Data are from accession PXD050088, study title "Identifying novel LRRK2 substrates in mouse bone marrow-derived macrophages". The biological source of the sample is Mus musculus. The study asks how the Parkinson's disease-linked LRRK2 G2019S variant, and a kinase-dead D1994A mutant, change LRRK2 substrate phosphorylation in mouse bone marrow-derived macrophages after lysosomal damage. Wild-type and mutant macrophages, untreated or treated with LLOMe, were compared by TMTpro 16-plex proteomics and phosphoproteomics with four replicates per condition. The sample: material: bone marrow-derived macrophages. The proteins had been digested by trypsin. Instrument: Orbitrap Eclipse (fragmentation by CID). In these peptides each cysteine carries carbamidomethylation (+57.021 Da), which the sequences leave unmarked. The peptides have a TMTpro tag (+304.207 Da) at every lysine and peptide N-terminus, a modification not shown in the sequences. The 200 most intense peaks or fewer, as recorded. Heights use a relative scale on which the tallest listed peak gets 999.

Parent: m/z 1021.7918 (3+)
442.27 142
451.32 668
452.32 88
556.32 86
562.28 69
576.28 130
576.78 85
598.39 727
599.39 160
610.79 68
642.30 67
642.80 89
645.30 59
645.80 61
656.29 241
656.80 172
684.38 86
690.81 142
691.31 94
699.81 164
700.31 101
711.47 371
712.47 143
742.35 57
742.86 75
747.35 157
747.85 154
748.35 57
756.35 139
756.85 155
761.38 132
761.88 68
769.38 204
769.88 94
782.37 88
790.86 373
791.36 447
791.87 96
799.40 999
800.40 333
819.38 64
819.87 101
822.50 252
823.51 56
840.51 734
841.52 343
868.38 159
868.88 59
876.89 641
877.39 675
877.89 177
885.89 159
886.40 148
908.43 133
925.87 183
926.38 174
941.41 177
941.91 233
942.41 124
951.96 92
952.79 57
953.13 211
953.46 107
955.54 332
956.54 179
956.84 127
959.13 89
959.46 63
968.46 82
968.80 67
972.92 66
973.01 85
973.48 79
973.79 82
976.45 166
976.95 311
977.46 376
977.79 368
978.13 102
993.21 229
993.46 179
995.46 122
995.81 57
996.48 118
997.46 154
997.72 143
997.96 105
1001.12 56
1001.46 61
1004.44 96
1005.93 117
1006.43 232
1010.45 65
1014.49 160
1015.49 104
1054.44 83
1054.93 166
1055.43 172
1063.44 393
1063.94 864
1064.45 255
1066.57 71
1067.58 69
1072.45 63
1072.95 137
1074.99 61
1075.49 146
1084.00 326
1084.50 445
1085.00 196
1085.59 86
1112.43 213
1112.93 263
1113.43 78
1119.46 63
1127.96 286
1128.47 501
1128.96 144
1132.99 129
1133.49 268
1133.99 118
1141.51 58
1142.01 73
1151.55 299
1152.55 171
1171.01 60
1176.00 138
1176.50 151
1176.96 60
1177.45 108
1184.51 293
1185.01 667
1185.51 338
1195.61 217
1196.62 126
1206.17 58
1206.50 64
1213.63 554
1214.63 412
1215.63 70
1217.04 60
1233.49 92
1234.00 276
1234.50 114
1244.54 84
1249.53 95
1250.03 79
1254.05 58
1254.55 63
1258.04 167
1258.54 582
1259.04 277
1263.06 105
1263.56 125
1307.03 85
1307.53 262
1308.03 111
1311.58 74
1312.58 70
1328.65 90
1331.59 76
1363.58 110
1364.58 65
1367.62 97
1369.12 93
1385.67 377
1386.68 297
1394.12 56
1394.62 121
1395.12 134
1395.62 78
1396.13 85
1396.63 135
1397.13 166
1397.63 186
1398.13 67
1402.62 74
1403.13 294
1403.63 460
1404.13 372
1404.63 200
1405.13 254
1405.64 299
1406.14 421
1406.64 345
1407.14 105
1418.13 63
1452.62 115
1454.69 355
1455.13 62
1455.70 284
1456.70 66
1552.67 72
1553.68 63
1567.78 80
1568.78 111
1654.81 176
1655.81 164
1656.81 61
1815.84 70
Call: HNQDSQHCSLS[+79.9663]GDEEDELFK [secure, 98%]
Mods: phosphorylation on S11 | Elemental formula: C112[13C]14H194N31[15N]4O49PS | Calculated monoisotopic mass: 3062.3574 Da | Bond coverage: 17 of 19 | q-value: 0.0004 | Organism: Mus musculus | Order taken from the database: S5-Q6
Marked peaks:
b1 442.27
y1 451.32
y1 iso1 452.32
b2 556.32
b7^2+ 576.28
b7^2+ iso1 576.78
y2 598.39
y2 iso1 599.39
b8^2+ 656.29
b8^2+ iso1 656.80
b3 684.38
b9-H2O^2+ 690.81
b9-H2O^2+ iso1 691.31
b9^2+ 699.81
b9^2+ iso1 700.31
y3 711.47
y3 iso1 712.47
b10-H2O^2+ 747.35
b10-H2O^2+ iso1 747.85
b10-H2O^2+ iso2 748.35
b10^2+ 756.35
b10^2+ iso1 756.85
b11-H3PO4^2+ 790.86
b11-H3PO4^2+ iso1 791.36
b11-H3PO4^2+ iso2 791.87
b4 799.40
b4 iso1 800.40
b12-H3PO4^2+ 819.38
b12-H3PO4^2+ iso1 819.87
y4-H2O 822.50
y4-H2O iso1 823.51
y4 840.51
y4 iso1 841.52
y12-NH3^2+ 868.38
y12-NH3^2+ iso1 868.88
b13^2+ 925.87
b13^2+ iso1 926.38
b14-H3PO4^2+ 941.41
b14-H3PO4^2+ iso1 941.91
b14-H3PO4^2+ iso2 942.41
y5 955.54
y5 iso1 956.54
y14-H3PO4^2+ 976.45
y14-H3PO4^2+ iso1 976.95
y14-H3PO4^2+ iso2 977.46
b6-NH3 997.46
b15-H3PO4^2+ 1005.93
b15-H3PO4^2+ iso1 1006.43
b6 1014.49
b6 iso1 1015.49
b16-H3PO4^2+ 1063.44
b16-H3PO4^2+ iso1 1063.94
b16-H3PO4^2+ iso2 1064.45
y6-H2O 1066.57
y6-H2O iso1 1067.58
y16-H3PO4^2+ 1084.00
y16-H3PO4^2+ iso1 1084.50
y16-H3PO4^2+ iso2 1085.00
b16^2+ 1112.43
b16^2+ iso1 1112.93
b16^2+ iso2 1113.43
b17-H3PO4^2+ 1127.96
b17-H3PO4^2+ iso1 1128.47
b17-H3PO4^2+ iso2 1128.96
y16^2+ 1132.99
y16^2+ iso1 1133.49
y16^2+ iso2 1133.99
y17-H3PO4^2+ 1141.51
y17-H3PO4^2+ iso1 1142.01
b7 1151.55
b7 iso1 1152.55
b18-H3PO4^2+ 1184.51
b18-H3PO4^2+ iso1 1185.01
b18-H3PO4^2+ iso2 1185.51
y7-H2O 1195.61
y7-H2O iso1 1196.62
y7 1213.63
y7 iso1 1214.63
y7 iso2 1215.63
b18^2+ 1233.49
b19-H3PO4^2+ 1258.04
b19^2+ 1307.03
b8 1311.58
b8 iso1 1312.58
y8 1328.65
y9 1385.67
y9 iso1 1386.68
y10-H3PO4 1454.69
y10-H3PO4 iso1 1455.70
y10-H3PO4 iso2 1456.70
y10 1552.67
y10 iso1 1553.68
y11-H3PO4 1567.78
y11-H3PO4 iso1 1568.78
y12-H3PO4 1654.81
y12-H3PO4 iso1 1655.81
y12-H3PO4 iso2 1656.81